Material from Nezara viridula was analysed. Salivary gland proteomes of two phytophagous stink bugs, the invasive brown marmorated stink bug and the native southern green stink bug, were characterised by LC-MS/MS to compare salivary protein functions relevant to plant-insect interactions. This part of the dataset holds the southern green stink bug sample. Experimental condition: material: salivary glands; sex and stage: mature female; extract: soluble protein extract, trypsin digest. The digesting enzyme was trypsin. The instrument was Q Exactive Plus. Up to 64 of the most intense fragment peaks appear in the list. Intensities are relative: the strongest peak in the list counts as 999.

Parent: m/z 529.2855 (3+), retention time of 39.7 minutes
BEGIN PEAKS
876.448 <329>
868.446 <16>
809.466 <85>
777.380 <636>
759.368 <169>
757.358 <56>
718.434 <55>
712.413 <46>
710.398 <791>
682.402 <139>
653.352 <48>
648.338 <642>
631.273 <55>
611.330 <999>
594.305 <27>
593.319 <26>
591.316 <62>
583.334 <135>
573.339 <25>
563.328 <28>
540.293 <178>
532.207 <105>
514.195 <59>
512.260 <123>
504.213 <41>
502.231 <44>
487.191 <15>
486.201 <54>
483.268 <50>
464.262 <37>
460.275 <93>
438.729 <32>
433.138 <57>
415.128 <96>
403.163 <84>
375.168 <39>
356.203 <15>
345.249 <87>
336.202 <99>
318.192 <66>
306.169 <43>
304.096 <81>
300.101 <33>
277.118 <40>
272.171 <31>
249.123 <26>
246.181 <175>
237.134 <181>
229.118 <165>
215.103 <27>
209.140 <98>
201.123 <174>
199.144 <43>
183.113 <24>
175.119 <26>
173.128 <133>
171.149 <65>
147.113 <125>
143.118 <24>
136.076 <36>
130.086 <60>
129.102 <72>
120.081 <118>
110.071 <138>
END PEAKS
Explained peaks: [(147.113, "y1 +K"), (246.181, "y2 +V"), (345.249, "y3 +V"), (173.128, "y3^2+"), (460.275, "y4 +D"), (591.316, "y5 +M"), (648.338, "y6 +G"), (777.380, "y7 +E"), (876.448, "y8 +V"), (438.729, "y8^2+"), (237.134, "b2 +HV"), (336.202, "b3 +V"), (483.268, "b4 +F"), (540.293, "b5 +G"), (611.330, "b6 +A"), (306.169, "b6^2+"), (710.398, "b7 +V"), (809.466, "b8 +V"), (129.102, "y1-H2O"), (130.086, "y1-NH3"), (759.368, "y7-H2O"), (318.192, "b3-H2O"), (593.319, "b6-H2O"), (209.140, "a2"), (583.334, "a6"), (682.402, "a7"), (171.149, "internal-VV-CO"), (199.144, "internal-VV"), (201.123, "internal-VE-CO"), (215.103, "internal-DV"), (229.118, "internal-VE"), (304.096, "internal-GMD"), (403.163, "internal-GMDV"), (433.138, "internal-EGMD"), (110.071, "imm. H"), (120.081, "imm. F")]
Peptide: HVVFGAVVEGMDVVK
Confidence: 0.99
Mods: none; Mass error: +0.8 ppm; Matched intensity: 84%; Bond coverage: 13 of 14; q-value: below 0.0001; Species: Nezara viridula; Observed mass: 1584.835 Da